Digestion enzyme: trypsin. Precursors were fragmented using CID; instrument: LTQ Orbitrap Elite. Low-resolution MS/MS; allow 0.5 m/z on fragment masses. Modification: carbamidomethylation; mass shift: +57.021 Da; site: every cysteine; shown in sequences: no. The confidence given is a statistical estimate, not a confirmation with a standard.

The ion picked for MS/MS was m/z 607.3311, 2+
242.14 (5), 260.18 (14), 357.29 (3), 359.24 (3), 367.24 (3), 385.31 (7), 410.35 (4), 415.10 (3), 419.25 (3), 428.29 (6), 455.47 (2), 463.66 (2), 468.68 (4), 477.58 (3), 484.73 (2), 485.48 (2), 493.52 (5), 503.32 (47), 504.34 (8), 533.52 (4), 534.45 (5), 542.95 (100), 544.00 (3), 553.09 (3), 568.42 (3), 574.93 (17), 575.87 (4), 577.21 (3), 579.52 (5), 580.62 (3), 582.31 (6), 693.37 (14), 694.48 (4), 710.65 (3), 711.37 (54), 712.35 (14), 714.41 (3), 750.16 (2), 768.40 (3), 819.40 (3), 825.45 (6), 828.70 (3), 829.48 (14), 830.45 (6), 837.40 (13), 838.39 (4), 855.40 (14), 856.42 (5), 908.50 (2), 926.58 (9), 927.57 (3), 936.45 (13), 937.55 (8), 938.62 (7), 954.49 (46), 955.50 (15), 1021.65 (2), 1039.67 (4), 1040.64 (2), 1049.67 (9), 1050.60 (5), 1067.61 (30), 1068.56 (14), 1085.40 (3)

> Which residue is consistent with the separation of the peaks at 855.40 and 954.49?
Gap 99.09: valine (V), residue mass 99.07.

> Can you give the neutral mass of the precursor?
The calculation (m/z − 1.00728) × 2 returns 1212.648 Da.

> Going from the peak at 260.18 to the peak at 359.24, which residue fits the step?
The spacing of 99.06 matches valine (V), whose residue mass is 99.07.

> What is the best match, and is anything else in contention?
- EVRPNDGSVLK (firm)

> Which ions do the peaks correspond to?
260.18 -> y2 | 357.29 -> a3 | 359.24 -> y3 | 367.24 -> b3-H2O | 385.31 -> b3 | 503.32 -> y5 | 504.34 -> y5 M+1 | 542.95 -> y10(2+) | 693.37 -> b6-H2O | 711.37 -> b6 | 712.35 -> b6 M+1 | 714.41 -> y7-H2O | 768.40 -> b7 | 829.48 -> y8 | 830.45 -> y8 M+1 | 837.40 -> b8-H2O | 855.40 -> b8 | 856.42 -> b8 M+1 | 926.58 -> a9 | 936.45 -> b9-H2O | 954.49 -> b9 | 955.50 -> b9 M+1 | 1049.67 -> b10-H2O | 1067.61 -> b10 | 1068.56 -> b10 M+1

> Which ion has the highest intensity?
The m/z 542.95 peak is y10(2+), meaning the last 10 residues (VRPNDGSVLK), charge 2+.

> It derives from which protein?
Alpha-2-macroglobulin (MXAN_2417, Q1D9N6, Myxococcus xanthus), residues 98 to 108.

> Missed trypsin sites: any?
No missed sites.

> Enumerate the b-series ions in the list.
b3, b6, b7, b8, b9 and b10.